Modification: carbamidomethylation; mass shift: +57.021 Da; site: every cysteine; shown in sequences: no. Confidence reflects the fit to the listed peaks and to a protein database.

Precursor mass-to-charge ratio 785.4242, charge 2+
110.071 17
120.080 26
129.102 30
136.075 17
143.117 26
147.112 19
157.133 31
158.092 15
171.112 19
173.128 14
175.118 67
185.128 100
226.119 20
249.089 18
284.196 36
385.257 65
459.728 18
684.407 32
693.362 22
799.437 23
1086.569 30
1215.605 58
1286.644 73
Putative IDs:
#1 LAVAETWDNGKPIR | 0.99
Chemical formula: C70H112N20O21 | Matched intensity: 77%
Annotated peaks: b2 (185.128); y11 (1286.644); y1 (175.118); y3 (385.257); y10 (1215.605); b3 (284.196); y6 (684.407); a2 (157.133); y9 (1086.569); int. AV-CO (143.117); y7 (799.437); y12++ (693.362); int. AV (171.112); y1-NH3 (158.092)

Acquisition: Proteolysis was carried out with trypsin. The measurements were made on Q Exactive.